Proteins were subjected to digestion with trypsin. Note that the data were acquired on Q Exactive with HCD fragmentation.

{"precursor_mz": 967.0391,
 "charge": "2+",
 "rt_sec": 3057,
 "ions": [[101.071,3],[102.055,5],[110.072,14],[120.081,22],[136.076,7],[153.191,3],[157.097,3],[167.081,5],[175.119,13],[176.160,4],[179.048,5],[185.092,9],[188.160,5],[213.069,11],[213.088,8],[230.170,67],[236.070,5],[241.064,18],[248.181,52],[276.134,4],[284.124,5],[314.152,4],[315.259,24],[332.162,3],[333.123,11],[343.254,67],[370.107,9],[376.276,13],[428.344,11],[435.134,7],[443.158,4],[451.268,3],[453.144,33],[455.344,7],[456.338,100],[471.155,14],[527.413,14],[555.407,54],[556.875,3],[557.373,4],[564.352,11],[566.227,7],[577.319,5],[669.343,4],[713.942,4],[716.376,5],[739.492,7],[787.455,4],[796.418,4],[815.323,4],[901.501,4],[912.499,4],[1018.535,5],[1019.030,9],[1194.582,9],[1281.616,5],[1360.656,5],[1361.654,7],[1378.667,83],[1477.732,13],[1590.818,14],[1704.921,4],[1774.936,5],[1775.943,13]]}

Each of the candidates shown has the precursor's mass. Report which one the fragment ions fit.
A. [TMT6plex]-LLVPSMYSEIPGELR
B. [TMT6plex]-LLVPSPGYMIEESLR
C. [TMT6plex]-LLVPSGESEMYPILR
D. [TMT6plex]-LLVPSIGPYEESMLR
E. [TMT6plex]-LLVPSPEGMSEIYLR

E fits best.

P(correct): 99%
Peak identities:
m/z 456.338: b2+
m/z 1378.667: y12+
m/z 230.170: cleaved tag
m/z 343.254: b1+
m/z 555.407: b3+
m/z 315.259: a1+
m/z 1590.818: y14+
m/z 527.413: a3+
m/z 175.119: y1+
m/z 1477.732: y13+
m/z 428.344: a2+
m/z 564.352: y4+
m/z 185.092: int PS
m/z 1194.582: y10+
m/z 136.076: immonium Y
m/z 739.492: b5+
m/z 1361.654: y12-H2O+ M+1
m/z 102.055: immonium E
m/z 1360.656: y12-H2O+
m/z 284.124: int PEG
m/z 1281.616: y11+
m/z 167.081: int PS-H2O
m/z 451.268: y3+
m/z 157.097: int PS-CO